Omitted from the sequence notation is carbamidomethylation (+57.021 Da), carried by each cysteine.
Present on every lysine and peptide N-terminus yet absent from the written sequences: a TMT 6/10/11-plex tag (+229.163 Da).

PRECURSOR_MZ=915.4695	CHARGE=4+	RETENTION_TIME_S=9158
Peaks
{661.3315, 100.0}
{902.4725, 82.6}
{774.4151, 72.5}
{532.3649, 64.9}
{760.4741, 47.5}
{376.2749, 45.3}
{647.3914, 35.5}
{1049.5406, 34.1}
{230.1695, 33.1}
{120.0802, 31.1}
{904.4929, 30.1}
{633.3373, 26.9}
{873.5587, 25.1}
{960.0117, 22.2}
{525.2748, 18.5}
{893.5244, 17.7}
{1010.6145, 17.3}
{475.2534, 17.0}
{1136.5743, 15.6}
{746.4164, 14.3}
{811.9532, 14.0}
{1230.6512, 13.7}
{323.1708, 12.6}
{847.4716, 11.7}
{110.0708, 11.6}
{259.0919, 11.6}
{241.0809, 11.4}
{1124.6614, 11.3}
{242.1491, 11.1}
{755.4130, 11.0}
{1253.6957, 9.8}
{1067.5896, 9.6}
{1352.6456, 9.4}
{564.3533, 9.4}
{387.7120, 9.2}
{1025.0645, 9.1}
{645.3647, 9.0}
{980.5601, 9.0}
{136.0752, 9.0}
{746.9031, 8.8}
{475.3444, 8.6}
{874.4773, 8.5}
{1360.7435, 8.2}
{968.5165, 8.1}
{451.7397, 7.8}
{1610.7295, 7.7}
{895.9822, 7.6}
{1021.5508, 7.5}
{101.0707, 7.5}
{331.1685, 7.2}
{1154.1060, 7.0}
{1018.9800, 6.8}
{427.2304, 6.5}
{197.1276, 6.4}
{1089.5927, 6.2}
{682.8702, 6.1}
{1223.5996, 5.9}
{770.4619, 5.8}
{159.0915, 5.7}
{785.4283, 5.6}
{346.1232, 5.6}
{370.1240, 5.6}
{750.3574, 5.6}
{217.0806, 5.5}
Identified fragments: 101.0707 [imm Q]; 110.0708 [imm H]; 120.0802 [imm F]; 159.0915 [imm W]; 217.0806 [int. SE]; 230.1695 [tag ion]; 241.0809 [int. EE-H2O]; 242.1491 [int. IQ]; 259.0919 [int. EE]; 346.1232 [int. SEE]; 376.2749 [y1]; 427.2304 [int. LQNA]; 475.2534 [b3]; 475.3444 [y2]; 532.3649 [y3]; 633.3373 [a4]; 647.3914 [y4]; 661.3315 [b4]; 682.8702 [y10-NH3^2+]; 746.4164 [a5]; 746.9031 [y11-NH3^2+]; 755.4130 [y11^2+]; 760.4741 [y5]; 774.4151 [b5]; 811.9532 [y12^2+]; 847.4716 [y13^2+]; 873.5587 [y6]; 874.4773 [a6]; 895.9822 [y14-NH3^2+]; 902.4725 [b6]; 904.4929 [y14^2+]; 960.0117 [y15-NH3^2+]; 968.5165 [y15^2+]; 1010.6145 [y7]; 1021.5508 [a7]; 1025.0645 [y16^2+]; 1049.5406 [b7]; 1089.5927 [y17^2+]; 1124.6614 [y8]; 1136.5743 [b8]; 1154.1060 [y18^2+]; 1223.5996 [b9]; 1253.6957 [y9]; 1352.6456 [b10]; 1610.7295 [b12]
Matches:
- GMGWIQFSSEEELQNALQQENHIIDGVK	99%
Precursor mass error: -0.4 ppm | Share of listed intensity explained: 84% | Bond coverage: 24 of 27 | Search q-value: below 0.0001 | Protein: SRA stem-loop interacting RNA binding protein (SLIRP, A0ABI7XXB9) | Protein's organism: Felis catus | Precursor neutral mass: 3657.849 Da

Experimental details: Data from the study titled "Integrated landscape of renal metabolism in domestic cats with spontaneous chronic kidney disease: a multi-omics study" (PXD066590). The sample was sourced from Felis catus. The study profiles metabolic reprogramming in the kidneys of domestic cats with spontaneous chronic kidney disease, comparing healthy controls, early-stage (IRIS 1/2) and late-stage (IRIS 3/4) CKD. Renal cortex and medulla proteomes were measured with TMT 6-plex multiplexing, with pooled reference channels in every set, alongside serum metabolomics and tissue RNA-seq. The sample: material: kidney cortex. The digest was prepared with trypsin. The instrument used was Orbitrap Fusion Lumos.